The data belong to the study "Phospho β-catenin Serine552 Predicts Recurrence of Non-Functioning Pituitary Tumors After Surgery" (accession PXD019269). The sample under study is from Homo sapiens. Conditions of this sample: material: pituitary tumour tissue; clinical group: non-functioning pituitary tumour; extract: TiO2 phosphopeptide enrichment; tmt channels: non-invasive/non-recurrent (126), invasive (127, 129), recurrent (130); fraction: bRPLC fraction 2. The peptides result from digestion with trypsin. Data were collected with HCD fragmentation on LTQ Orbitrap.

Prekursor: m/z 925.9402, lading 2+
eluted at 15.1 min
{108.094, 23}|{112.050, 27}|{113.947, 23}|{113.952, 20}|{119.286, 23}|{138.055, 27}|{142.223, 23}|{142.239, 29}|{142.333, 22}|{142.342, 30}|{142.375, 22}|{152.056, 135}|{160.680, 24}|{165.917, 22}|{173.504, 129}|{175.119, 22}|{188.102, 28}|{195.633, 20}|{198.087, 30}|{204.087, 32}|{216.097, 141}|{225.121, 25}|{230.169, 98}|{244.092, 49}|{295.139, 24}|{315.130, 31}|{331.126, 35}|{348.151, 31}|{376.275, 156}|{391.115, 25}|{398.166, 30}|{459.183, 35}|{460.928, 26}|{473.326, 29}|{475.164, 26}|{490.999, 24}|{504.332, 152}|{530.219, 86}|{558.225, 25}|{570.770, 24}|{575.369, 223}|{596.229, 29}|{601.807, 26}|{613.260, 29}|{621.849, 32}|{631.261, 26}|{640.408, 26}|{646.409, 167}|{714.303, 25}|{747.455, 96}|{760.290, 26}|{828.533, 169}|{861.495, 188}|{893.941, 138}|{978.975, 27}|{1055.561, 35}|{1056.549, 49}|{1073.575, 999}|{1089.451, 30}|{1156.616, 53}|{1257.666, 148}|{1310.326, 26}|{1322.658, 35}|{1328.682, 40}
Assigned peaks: 188.102 -> a2, 198.087 -> b2-H2O, 216.097 -> b2, 230.169 -> whole tag, 244.092 -> DQ internal, 315.130 -> DQA internal, 331.126 -> b3, 376.275 -> y1, 459.183 -> b4, 504.332 -> y2, 530.219 -> b5, 575.369 -> y3, 601.807 -> y9-H2O++, 613.260 -> b6-H2O, 631.261 -> b6, 646.409 -> y4, 714.303 -> b7-CH4SO, 747.455 -> y5, 760.290 -> b7-H2O, 861.495 -> y6, 893.941 -> prec-CH4SO++, 1055.561 -> y8-H2O, 1056.549 -> y8-NH3, 1073.575 -> y8, 1156.616 -> y9-CH4SO, 1257.666 -> y10-CH4SO
ID: NTDQATM(+15.99)PDNTAAQK(+229.16)
Confidence: 99%
Mods: oxidation on M7 and a TMT 6/10/11-plex tag on K15 | Formula: C71[13C]4H124N21[15N]O30S | Intensity explained: 69% | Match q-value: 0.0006 | Source protein: Myosin-14 (MYH14, Q7Z406) | Residues: 385-399 | Residues the ladder does not order: N1-T2, P8-D9